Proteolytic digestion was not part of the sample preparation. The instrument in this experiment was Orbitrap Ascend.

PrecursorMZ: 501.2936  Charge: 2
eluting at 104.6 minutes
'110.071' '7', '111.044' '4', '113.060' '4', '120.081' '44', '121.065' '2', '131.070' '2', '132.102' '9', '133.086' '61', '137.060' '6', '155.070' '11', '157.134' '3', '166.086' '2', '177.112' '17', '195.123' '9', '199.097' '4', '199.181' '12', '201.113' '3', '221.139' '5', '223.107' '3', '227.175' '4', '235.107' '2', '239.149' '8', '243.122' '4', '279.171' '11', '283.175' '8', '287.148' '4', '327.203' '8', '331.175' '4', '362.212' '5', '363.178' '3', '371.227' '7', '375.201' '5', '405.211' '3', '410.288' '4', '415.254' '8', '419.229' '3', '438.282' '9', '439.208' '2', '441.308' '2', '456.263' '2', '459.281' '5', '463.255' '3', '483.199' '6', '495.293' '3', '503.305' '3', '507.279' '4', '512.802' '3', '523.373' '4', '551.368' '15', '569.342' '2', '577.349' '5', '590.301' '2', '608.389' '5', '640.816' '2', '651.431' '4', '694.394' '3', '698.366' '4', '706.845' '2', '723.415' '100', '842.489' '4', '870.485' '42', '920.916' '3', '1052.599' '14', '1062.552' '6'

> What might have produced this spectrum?
RPALIGDFL
Confidence: secure
Other candidates: -

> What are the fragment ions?
120.081 immonium F, 132.102 y1+, 199.181 int LI-CO, 227.175 int LI, 279.171 y2+, 362.212 b7++, 410.288 a4+, 438.282 b4+, 523.373 a5+, 551.368 b5+, 608.389 b6+, 723.415 b7+, 842.489 a8+, 870.485 b8+

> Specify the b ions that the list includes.
b4, b5, b6, b7 and b8.

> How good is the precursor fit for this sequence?
Against the calculated m/z of 501.2926, the error is +2.1 ppm.

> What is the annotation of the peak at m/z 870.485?
That's b8+ at m/z 870.485, in other words the first 8 residues (RPALIGDF), charge 1+.